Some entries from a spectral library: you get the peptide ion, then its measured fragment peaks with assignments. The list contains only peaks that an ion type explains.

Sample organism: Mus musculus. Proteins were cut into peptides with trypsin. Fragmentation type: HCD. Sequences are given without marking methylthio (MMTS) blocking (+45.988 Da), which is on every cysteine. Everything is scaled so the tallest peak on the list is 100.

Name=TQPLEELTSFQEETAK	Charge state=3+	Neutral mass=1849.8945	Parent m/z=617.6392
M/Z, Abund, ion
147.113, 13, y1+
183.149, 32, int. PL-CO
201.123, 13, y2-NH3+
207.113, 22, int. SF-CO
211.144, 21, int. PL
212.103, 11, b2-H2O+
213.087, 11, b2-NH3+
215.139, 12, int. LT
230.113, 82, b2+
231.097, 17, int. ET
235.108, 19, int. SF
243.134, 11, int. LE
319.198, 21, y3+
340.187, 37, int. PLE
426.708, 13, y7++
448.236, 46, y4+
469.229, 65, int. PLEE
569.293, 14, b5+
577.283, 53, y5+
582.313, 23, int. PLEEL
680.325, 13, b6-H2O+
683.361, 13, int. PLEELT
687.331, 11, y6-H2O+
688.315, 31, y6-NH3+
698.336, 52, b6+
705.341, 68, y6+
793.402, 15, b7-H2O+
802.397, 18, y14-H2O++
802.897, 28, y14-H2O++ 13C
852.409, 63, y7+
939.441, 100, y8+
1040.488, 68, y9+
1282.620, 12, y11+
1411.658, 14, y12+
//
Confidence in the match: high, 99%

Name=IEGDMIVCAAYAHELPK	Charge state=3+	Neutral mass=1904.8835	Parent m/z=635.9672
M/Z, Abund, ion
102.055, 21, E immonium
104.053, 43, M immonium
110.071, 12, H immonium
129.102, 72, y1-H2O+
136.076, 22, Y immonium
147.113, 23, y1+
215.139, 100, a2+
217.136, 16, int. MI-CO
243.134, 49, b2+
244.166, 33, y2+
245.130, 5, int. MI
247.075, 12, int. DM
284.087, 5, int. EGD-H2O
302.098, 23, int. EGD
304.096, 45, int. GDM
357.249, 6, y3+
380.192, 11, int. HEL
417.179, 25, int. GDMI
433.140, 11, int. EGDM
451.230, 5, int. AHEL
486.290, 5, y4+
528.212, 5, b5-H2O+
546.221, 10, b5+
623.352, 15, y5+
694.395, 20, y6+
857.448, 22, y7+
928.488, 29, y8+
999.524, 27, y9+
1148.522, 50, y10+
1247.592, 42, y11+
//
Confidence in the match: high, 99%

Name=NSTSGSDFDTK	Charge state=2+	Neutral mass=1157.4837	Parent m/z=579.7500
M/Z, Abund, ion
147.113, 14, y1+
174.087, 50, a2+
202.082, 45, b2+
248.160, 55, y2+
285.119, 16, b3-H2O+
363.186, 12, y3+
372.151, 8, b4-H2O+
470.205, 10, y9-H2O++
510.255, 25, y4+
625.281, 9, y5+
712.314, 21, y6+
769.335, 61, y7+
838.358, 10, y8-H2O+
856.367, 100, y8+
957.415, 76, y9+
1044.454, 10, y10+
//
Confidence in the match: high, 99%